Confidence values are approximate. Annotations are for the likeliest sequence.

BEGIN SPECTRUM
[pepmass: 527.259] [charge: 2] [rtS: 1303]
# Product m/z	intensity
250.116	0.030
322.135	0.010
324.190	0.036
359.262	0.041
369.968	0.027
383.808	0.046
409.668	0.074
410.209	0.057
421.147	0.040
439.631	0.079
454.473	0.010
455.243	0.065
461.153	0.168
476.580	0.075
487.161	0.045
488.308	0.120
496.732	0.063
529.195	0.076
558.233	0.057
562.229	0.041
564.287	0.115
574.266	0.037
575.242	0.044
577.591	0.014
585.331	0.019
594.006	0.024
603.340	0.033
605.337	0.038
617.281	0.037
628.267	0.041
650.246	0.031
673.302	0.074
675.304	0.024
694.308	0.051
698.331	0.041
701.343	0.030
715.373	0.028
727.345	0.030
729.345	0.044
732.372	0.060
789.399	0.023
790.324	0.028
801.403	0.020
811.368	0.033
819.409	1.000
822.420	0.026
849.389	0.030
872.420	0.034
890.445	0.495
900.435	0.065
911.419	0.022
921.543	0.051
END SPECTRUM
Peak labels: 359.262 = y3, 488.308 = y4, 603.340 = y5, 732.372 = y6, 819.409 = y7, 410.209 = y7^2, 890.445 = y8, 322.135 = b3, 585.331 = y5-18, 801.403 = y7-18, 872.420 = y8-18, 790.324 = b7-18, 461.153 = int SEDE
Top candidate: YASEDEIVK 0.99
Formula: C46H72N10O18
Share of listed intensity explained: 55%
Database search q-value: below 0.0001
From protein: Cytochrome c oxidase accessory protein FixG (SAMN05444388_105284, A0A1M5P9N8)
Residues: 320-328
Taxon: Flavobacterium johnsoniae
Observed mass: 1052.503 Da
Order not fixed by the main ion series: I7-K9

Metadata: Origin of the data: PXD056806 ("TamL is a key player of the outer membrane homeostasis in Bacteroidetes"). The sample was prepared from Flavobacterium johnsoniae. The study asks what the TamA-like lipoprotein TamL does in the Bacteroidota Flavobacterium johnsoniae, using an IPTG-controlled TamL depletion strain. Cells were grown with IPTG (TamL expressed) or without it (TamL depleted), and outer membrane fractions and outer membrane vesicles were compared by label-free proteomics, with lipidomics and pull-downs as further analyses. Sample conditions: medium: CYE medium. Digestion: trypsin. Mass spectrometer: timsTOF Pro.